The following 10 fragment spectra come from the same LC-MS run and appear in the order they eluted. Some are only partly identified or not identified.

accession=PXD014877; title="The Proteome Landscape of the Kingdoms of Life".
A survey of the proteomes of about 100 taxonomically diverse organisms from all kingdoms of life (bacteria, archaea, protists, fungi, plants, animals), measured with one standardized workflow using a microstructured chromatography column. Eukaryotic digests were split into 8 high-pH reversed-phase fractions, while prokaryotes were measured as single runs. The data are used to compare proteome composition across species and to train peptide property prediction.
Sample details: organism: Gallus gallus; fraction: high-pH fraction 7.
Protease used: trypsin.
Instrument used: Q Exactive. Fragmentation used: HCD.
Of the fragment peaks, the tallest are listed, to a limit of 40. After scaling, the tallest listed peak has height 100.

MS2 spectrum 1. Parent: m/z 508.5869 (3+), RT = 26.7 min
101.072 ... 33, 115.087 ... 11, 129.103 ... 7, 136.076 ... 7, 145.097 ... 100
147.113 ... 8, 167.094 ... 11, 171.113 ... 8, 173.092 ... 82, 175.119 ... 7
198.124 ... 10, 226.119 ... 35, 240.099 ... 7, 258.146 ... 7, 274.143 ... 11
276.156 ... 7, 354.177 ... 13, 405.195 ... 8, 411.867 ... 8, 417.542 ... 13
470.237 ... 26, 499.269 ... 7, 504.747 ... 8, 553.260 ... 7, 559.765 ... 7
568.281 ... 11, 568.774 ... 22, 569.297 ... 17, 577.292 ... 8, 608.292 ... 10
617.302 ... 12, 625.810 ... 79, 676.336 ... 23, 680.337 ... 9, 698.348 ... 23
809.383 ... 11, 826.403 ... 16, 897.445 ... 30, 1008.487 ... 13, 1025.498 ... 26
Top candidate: TATPQQAQEVH(cam)EK
Match confidence: likely, 75%
Measured neutral mass: 1522.739 Da
Peak identities: 101.072: Imm-Q, 129.103: y1-H2O+, 145.097: a2+, 147.113: y1+, 173.092: b2+, 198.124: internal PQ-CO, 226.119: internal PQ, 258.146: y2-H2O+, 274.143: b3+, 276.156: y2+, 354.177: internal PQQ, 405.195: y6-NH3++, 417.542: y10+++, 470.237: y3+, 504.747: y8-NH3++, 568.281: y9-H2O++, 568.774: y9-NH3++, 617.302: y10-NH3++, 625.810: y10++, 676.336: y11++, 680.337: b7-H2O+, 698.348: b7+, 809.383: b8-NH3+, 826.403: b8+, 897.445: y7+, 1008.487: y8-NH3+, 1025.498: y8+

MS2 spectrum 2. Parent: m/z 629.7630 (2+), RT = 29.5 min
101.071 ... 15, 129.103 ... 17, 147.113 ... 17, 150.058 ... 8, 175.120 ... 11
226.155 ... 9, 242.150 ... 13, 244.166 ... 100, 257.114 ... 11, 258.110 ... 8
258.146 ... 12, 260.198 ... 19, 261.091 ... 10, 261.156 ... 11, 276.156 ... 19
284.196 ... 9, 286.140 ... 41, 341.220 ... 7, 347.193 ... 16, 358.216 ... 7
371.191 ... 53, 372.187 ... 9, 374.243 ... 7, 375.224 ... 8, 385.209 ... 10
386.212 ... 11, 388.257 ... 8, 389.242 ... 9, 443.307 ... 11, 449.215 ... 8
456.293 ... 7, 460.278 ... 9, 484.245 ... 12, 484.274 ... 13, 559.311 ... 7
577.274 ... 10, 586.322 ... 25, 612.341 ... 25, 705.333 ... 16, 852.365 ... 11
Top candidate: RYEQQM(ox)QEM
Match confidence: probable, 85%
PTMs: oxidation on M6; Elemental formula: C50H79N15O19S2; Intensity explained: 12%; Bonds covered: 5 of 8; Source protein: Prefoldin subunit 6 (PFDN6, A0A8V0X6F4); Measured neutral mass: 1257.511 Da; Specificity: one end was not made by the enzyme
Peak identities: 101.071: Imm-Q, 150.058: y1+, 261.091: y2-H2O+, 449.215: b3+, 577.274: b4+, 705.333: b5+, 852.365: b6+

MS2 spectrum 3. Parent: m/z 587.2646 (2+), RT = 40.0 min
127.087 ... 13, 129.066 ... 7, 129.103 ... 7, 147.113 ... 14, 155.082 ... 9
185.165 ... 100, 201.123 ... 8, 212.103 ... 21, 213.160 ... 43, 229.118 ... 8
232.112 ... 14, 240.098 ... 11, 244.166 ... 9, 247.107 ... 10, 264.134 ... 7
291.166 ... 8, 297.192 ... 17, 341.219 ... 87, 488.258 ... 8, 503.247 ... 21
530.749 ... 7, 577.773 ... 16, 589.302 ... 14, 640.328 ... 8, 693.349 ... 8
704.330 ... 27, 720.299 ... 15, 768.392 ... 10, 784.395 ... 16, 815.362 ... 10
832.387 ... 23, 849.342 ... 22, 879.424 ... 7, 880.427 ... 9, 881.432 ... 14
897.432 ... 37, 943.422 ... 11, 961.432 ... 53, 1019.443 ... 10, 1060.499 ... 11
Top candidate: GPGLEGC(cam)PN(deam)GSK
Match confidence: probable, 95%
PTMs: carbamidomethylation on C7 and deamidation on N9; Elemental formula: C47H76N14O19S; Intensity explained: 19%; Bonds covered: 7 of 11; Source protein: Epidermal growth factor receptor (EGFR, P13387); Measured neutral mass: 1172.515 Da
Peak identities: 127.087: a2+, 129.103: y1-H2O+, 147.113: y1+, 155.082: b2+, 212.103: b3+, 291.166: y3+, 503.247: y5+, 720.299: y7+, 849.342: y8+, 1019.443: y10+

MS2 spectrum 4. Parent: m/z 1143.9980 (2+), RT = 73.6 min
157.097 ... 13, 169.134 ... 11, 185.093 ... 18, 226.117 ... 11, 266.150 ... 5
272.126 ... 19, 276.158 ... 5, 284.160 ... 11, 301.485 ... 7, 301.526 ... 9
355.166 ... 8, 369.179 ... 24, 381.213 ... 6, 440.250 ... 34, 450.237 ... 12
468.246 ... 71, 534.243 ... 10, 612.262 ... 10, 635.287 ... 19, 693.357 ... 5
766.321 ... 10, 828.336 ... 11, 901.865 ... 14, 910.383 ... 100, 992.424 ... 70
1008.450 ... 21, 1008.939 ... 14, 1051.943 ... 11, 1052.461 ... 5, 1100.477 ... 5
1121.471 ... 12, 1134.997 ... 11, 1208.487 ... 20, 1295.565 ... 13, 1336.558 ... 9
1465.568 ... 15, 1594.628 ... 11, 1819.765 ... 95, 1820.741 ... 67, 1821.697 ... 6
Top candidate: SPSPVPQEEQSEPEMTEEEK
Match confidence: confident, 99%
PTMs: none; Elemental formula: C94H147N23O41S; Intensity explained: 81%; Bonds covered: 14 of 19; Measured neutral mass: 2285.981 Da
Peak identities: 157.097: a2+, 185.093: b2+, 226.117: internal PQ, 266.150: internal SPV-H2O, 272.126: b3+, 276.158: y2+, 284.160: internal SPV, 369.179: b4+, 381.213: internal PSPV, 440.250: a5+, 450.237: b5-H2O+, 468.246: b5+, 534.243: y4+, 612.262: internal PQEEQ, 635.287: y5+, 693.357: b7+, 766.321: y6+, 901.865: y15-NH3++, 910.383: y15++, 992.424: y8+, 1008.450: y17++, 1051.943: y18++, 1100.477: y19++, 1121.471: y9+, 1134.997: parent-H2O++, 1208.487: y10+, 1295.565: b12+, 1336.558: y11+, 1594.628: y13+, 1819.765: y15+

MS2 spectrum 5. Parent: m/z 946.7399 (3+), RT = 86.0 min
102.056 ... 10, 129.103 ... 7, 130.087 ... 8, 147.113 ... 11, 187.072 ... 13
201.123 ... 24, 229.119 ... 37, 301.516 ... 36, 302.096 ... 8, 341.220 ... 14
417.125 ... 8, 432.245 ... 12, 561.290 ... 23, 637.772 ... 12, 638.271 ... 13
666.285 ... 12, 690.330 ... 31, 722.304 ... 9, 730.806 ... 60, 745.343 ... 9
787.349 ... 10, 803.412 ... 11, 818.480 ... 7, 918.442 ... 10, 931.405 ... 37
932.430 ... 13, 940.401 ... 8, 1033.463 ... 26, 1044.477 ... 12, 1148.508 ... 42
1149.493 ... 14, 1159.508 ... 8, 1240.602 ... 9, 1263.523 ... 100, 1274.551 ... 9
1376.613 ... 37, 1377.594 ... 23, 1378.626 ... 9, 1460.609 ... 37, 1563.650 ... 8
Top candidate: KKEEDDGEIDDGEIDDDDLEEGEVK as its M+2 isotope
Match confidence: confident, 99%
PTMs: none; Elemental formula: C114H178N28O56; Intensity explained: 83%; Bonds covered: 17 of 24; Source protein: Zinc finger CCCH-type containing 18 (ZC3H18, A0A8V0XY26); Measured neutral mass: 2837.198 Da (M+2 peak)
Peak identities: 102.056: Imm-E, 129.103: b2++, 130.087: y1-NH3+, 147.113: y1+, 187.072: internal GE, 201.123: internal ID-CO, 229.119: internal ID, 302.096: internal DGE, 417.125: internal EDDG, 432.245: y4+, 561.290: y5+, 637.772: b11++, 638.271: b11++ isotope, 666.285: b12++, 690.330: y6+, 722.304: b13-NH3++, 730.806: b13++, 745.343: b6+, 787.349: b14++, 803.412: y7+, 918.442: y8+, 931.405: b8+, 940.401: parent-NH3+++, 1033.463: y9+, 1044.477: b9+, 1148.508: y10+, 1159.508: b10+, 1263.523: y11+, 1274.551: b11+, 1376.613: y12+, 1460.609: b13+

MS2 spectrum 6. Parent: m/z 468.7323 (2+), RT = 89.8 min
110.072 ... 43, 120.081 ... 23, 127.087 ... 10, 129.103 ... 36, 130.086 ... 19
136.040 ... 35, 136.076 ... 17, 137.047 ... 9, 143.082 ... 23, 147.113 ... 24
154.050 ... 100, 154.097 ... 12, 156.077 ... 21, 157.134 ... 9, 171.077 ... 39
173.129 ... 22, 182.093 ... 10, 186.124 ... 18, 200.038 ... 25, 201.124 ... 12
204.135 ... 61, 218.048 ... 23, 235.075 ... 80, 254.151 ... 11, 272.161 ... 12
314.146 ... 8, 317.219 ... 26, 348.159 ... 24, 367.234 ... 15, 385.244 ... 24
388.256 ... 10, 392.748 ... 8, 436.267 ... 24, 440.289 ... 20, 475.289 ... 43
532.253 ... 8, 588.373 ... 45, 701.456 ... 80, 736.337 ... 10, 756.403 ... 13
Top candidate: VTGFAFSAH
Match confidence: possible, 45%
Measured neutral mass: 935.450 Da
Peak identities: 110.072: Imm-H, 120.081: Imm-F, 156.077: y1+, 173.129: a2+, 201.124: b2+, 314.146: y3+, 532.253: y5+, 736.337: y7+

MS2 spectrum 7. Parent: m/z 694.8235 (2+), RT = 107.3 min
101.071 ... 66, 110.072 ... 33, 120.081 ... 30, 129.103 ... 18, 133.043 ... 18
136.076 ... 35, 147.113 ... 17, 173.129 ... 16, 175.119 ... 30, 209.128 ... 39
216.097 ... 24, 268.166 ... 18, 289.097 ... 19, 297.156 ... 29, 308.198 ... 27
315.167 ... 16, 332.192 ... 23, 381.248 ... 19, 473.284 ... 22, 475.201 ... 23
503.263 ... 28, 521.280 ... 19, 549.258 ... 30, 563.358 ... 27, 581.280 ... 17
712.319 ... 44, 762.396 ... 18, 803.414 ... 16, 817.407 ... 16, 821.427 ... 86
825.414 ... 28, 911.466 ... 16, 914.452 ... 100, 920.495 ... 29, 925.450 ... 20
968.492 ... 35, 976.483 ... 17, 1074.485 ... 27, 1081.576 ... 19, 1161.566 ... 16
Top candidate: VSQC(cam)PGAWHYLA
Match confidence: probable, 85%
PTMs: carbamidomethylation on C4; Elemental formula: C63H89N17O17S; Intensity explained: 41%; Bonds covered: 4 of 11; Source protein: SKI3 subunit of superkiller complex (TTC37, E1C576); Measured neutral mass: 1387.632 Da; Specificity: one end was not made by the enzyme
Peak identities: 101.071: Imm-Q, 110.072: Imm-H, 133.043: Imm-C(cam), 136.076: Imm-Y, 297.156: b3-H2O+, 315.167: b3+, 475.201: b4+, 503.263: y4+, 549.258: internal PGAWH, 712.319: internal PGAWHY, 817.407: y7+, 914.452: y8+, 1074.485: y9+

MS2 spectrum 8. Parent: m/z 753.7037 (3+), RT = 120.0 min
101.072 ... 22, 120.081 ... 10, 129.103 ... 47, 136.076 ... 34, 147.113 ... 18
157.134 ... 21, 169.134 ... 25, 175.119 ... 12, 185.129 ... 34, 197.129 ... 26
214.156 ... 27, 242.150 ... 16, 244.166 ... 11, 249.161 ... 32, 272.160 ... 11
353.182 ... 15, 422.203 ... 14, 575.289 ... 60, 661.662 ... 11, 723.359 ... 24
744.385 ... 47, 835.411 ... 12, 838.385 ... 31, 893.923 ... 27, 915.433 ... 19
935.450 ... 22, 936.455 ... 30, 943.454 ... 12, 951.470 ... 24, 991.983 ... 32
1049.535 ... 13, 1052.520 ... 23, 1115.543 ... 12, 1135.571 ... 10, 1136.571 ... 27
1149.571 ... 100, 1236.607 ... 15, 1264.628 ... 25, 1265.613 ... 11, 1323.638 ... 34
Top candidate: YIPVDADNAK(cam)TVSSSNFFAR
Match confidence: unlikely, 35%
Measured neutral mass: 2258.089 Da
Peak identities: 120.081: Imm-F, 136.076: Imm-Y, 175.119: y1+, 249.161: a2+, 661.662: y18+++, 723.359: y6-H2O+, 893.923: y16++, 915.433: y8+, 943.454: y17++, 991.983: y18++, 1115.543: y10+

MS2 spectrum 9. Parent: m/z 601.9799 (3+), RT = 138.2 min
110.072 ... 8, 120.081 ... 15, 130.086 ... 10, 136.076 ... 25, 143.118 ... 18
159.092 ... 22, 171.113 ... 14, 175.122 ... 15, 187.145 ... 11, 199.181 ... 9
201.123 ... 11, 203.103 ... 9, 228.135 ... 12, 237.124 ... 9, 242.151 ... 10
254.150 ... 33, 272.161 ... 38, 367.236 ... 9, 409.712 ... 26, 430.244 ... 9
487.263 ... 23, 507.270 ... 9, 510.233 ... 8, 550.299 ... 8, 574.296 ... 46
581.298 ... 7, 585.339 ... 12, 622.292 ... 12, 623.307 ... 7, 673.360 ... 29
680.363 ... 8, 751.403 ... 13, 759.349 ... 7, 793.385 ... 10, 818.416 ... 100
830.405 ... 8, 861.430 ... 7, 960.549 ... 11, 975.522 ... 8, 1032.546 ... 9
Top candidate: TTPAFQSLDAVVSGPSAR
Match confidence: probable, 90%
PTMs: none; Elemental formula: C78H126N22O27; Intensity explained: 28%; Bonds covered: 6 of 17; Source protein: non-specific serine/threonine protein kinase (AAK1, A0A8V0Z2Z3); Measured neutral mass: 1802.918 Da
Peak identities: 120.081: Imm-F, 175.122: y1+, 203.103: b2+, 272.161: a3+, 430.244: y4+, 487.263: y5+, 574.296: y6+, 673.360: y7+

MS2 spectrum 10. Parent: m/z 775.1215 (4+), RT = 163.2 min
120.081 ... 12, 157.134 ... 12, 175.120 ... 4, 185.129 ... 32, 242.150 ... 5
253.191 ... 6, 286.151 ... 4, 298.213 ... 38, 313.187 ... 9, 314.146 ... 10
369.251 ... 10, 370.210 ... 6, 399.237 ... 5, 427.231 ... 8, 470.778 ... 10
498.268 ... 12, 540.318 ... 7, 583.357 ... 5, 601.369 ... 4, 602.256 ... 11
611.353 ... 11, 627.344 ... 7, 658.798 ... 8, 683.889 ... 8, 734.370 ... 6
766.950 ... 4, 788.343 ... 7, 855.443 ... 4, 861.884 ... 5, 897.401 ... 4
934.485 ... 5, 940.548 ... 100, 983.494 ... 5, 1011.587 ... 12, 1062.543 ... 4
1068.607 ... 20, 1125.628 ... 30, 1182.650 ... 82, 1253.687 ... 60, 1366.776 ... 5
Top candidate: NIHVHDEDNEIMQFAIQQSLLESSGNK as its M+1 isotope
Match confidence: probable, 85%
Alternative assignments: NIHVHDEDNEIMQFAIQ(deam)QSLLESSGNK - unlikely, 5%
PTMs: none; Elemental formula: C131H206N38O47S; Intensity explained: 11%; Bonds covered: 8 of 26; Source protein: Ankyrin repeat domain 13A (ANKRD13A, A0A8V0ZT30); Measured neutral mass: 3096.457 Da (M+1 peak)
Peak identities, taking the likeliest candidate: 120.081: Imm-F, 602.256: b10++, 658.798: b11++, 734.370: y7+, 788.343: b13++, 861.884: b14++, 897.401: b15++, 934.485: y9+, 1062.543: y10+